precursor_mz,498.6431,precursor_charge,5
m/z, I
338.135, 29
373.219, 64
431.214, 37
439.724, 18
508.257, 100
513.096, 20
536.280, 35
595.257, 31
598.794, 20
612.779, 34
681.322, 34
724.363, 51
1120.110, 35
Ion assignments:
* 373.219 = y3+ +PTR
* 536.280 = y4+ +Y
* 724.363 = y6+ +ST
* 431.214 = y7++ +H
* 508.257 = y9++ +PG
* 595.257 = b6+
* 612.779 = b12++
Leading candidate: AEHAADAQVHGHHLPGHSTYPTR
Confidence in the match: very likely, 90%
Theoretical neutral mass: 2488.1745 Da; Precursor error: +1.9 ppm; Matched intensity: 69%; Backbone bonds with an ion: 7 of 22

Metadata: Origin (species): Arabidopsis thaliana. Sample conditions: material: rosette leaf, StrepTactin affinity eluate. The proteins underwent trypsin digestion. Instrument | Q Exactive.